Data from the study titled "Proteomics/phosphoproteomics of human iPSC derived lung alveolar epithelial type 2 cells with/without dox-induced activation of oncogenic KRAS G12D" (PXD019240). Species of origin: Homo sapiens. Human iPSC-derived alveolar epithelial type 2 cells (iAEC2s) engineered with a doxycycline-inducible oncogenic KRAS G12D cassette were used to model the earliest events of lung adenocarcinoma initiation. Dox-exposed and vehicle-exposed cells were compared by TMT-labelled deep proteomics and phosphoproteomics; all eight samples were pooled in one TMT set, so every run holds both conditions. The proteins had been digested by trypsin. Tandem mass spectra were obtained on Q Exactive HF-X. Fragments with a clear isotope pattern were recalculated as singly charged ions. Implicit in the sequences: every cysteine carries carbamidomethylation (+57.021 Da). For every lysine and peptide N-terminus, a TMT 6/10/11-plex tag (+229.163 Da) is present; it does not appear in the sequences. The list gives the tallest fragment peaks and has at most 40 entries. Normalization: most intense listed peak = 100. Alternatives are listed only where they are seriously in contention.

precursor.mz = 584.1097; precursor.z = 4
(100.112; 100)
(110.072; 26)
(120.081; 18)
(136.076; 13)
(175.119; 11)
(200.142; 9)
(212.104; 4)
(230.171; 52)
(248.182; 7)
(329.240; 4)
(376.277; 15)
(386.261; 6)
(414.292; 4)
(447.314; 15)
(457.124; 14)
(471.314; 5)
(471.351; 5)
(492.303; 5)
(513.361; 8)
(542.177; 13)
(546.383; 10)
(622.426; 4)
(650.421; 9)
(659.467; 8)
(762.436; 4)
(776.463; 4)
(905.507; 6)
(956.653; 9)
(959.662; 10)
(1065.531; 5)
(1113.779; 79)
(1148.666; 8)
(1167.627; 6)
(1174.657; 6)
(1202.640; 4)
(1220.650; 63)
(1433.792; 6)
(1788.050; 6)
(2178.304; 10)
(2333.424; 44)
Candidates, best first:
1. SRPSFTISDPKLVAK (90%)
Mods: only the fixed ones
Monoisotopic mass: 2332.4087 Da
Explained intensity: 50%
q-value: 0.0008
Taxon: Homo sapiens
Measured neutral mass: 2332.410 Da
Residues the ladder does not order: S1-T6, I7-D9, P10-K11
Marked peaks:
- y1 +K, 376.277
- y2 +A, 447.314
- y3 +V, 546.383
- y4 +L, 659.467
- y6 +PK, 1113.779
- b6, 905.507
- b9 +ISD, 1220.650
- b12 +PKL, 1788.050
- b9-18, 1202.640
- p, 2333.424
- Imm-F, 120.081
- intact tag, 230.171